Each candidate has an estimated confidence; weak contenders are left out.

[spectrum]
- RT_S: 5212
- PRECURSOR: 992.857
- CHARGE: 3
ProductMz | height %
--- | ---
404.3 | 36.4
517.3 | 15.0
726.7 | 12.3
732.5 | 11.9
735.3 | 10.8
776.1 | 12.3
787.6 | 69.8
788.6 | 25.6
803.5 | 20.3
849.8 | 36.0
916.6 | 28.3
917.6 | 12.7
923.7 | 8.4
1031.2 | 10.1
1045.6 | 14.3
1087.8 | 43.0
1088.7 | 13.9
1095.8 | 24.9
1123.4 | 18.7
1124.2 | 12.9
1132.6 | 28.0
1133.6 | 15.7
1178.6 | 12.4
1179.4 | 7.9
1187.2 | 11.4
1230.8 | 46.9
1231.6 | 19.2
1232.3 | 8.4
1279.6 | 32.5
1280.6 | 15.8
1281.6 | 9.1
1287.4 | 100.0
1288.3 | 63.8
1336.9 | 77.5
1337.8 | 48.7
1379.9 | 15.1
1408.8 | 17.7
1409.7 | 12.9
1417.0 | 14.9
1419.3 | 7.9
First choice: [iTRAQ8plex]-VLSQAPSPLYSVEFSEEPFGVIVR and a sodium ion in place of a proton (+21.982 Da), position not fixed by the fragments (weak, 40%); alternatively none of these (weak, 60%)
Observed mass: 2975.549 Da
Fragment ions: 404.3: b1, 517.3: b2, 732.5: b4, 787.6: y7, 788.6: y7 M+1, 803.5: b5, 849.8: b13++, 916.6: y8, 917.6: y8 M+1, 1031.2: b16++, 1045.6: y9, 1087.8: y19++, 1095.8: b17++, 1123.4: y20++, 1132.6: y10, 1133.6: y10 M+1, 1178.6: y21-NH3++ or y21-H2O++, 1187.2: y21++, 1230.8: y22++, 1279.6: y11, 1280.6: y11 M+1, 1287.4: y23++

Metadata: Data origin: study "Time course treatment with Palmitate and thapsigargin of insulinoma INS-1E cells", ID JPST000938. Taxon: Rattus rattus. The sample: material: INS-1E insulinoma cells; strain: INS-1E. The proteins had been digested by trypsin. The fragmentation method was CID, and the measurements were made on LTQ Orbitrap Velos. Fragments were measured at unit resolution, so match them within 0.5 m/z.